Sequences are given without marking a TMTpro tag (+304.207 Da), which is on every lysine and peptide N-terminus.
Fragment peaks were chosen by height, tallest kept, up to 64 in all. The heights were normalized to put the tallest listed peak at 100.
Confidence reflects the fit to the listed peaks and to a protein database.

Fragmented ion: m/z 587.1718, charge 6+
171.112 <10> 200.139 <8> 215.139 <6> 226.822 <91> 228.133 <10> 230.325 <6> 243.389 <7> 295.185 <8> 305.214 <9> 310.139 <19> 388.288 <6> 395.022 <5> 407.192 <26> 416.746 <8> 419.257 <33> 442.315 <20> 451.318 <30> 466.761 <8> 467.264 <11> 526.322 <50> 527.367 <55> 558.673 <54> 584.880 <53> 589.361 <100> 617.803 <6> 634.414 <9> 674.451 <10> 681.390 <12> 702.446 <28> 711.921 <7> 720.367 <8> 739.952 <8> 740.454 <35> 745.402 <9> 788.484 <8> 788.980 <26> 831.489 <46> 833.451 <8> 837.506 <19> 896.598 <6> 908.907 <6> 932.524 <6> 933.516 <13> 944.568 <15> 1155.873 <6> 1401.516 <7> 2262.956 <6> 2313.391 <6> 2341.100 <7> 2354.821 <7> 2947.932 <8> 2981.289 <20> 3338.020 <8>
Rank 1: NLGIELTDDQLNITPPPDVN(deam)GLKK, 98%
PTMs: deamidation on N20
Calculated monoisotopic mass: 3516.9861 Da
Precursor error: +0.3 ppm
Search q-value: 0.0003
Observed mass: 3516.987 Da
Order not fixed by the main ion series: L2-G3, T7-T14, P17-D18, G21-L22
Peaks accounted for: 171.112 -> internal LG; 200.139 -> internal LN-CO; 215.139 -> internal LT; 228.133 -> internal LN; 305.214 -> tag ion; 310.139 -> internal PPD; 407.192 -> internal PPPD; 419.257 -> b1; 442.315 -> y2++; 451.318 -> y1; 526.322 -> y9+++; 527.367 -> y4++; 558.673 -> y10+++; 584.880 -> y5++; 589.361 -> b3; 634.414 -> y6++; 674.451 -> a4; 702.446 -> b4; 740.454 -> y8++; 788.980 -> y9++; 831.489 -> b5; 837.506 -> y10++; 944.568 -> b6

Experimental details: Enzyme: trypsin. Spectra from Orbitrap Fusion Lumos.